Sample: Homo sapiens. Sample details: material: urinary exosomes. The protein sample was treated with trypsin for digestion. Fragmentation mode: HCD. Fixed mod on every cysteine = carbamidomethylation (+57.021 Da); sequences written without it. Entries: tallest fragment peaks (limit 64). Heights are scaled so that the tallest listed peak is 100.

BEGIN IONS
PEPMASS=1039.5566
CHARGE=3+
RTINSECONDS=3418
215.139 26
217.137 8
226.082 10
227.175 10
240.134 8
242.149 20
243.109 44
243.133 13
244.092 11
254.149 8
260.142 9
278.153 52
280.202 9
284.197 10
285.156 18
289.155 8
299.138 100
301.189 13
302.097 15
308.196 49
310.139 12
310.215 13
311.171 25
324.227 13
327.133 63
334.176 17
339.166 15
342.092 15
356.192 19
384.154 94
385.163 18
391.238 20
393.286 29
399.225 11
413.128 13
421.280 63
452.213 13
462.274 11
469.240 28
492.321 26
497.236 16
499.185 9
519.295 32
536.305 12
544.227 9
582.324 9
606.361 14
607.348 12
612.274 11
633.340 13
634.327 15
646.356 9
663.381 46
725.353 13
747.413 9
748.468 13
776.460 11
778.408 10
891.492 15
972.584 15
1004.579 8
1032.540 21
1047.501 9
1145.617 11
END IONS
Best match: YYGILDPPLIANGLITLIEDDALNGAIMK
Confidence: fairly confident
Also possible: nothing close
Mods: none
Error: -1.1 ppm
Source protein: 15-hydroxyprostaglandin dehydrogenase [NAD(+)] (HPGD, P15428)
Neutral mass: 3115.648 Da
Order taken from the database: L5-D6, P7-L9, A11-E19, D20-L23, M28-K29
Matched peaks:
242.149 int(GAI)
243.109 int(ANG)
260.142 y2-H2O+
278.153 y2+
284.197 int(GIL)
285.156 int(NGL)
299.138 a2+
302.097 int(DDA)
308.196 int(PPL)
310.139 int(DPP)
324.227 int(PLI)
327.133 b2+
334.176 int(YGI)
356.192 int(IANG)
384.154 b3+
391.238 y3+
399.225 int(GILD)
421.280 int(PPLI)
462.274 y4+
497.236 b4+
519.295 y5+
606.361 int(PPLIAN)
633.340 y6+
725.353 b6+
1032.540 b9+
1047.501 y10+
1145.617 b10+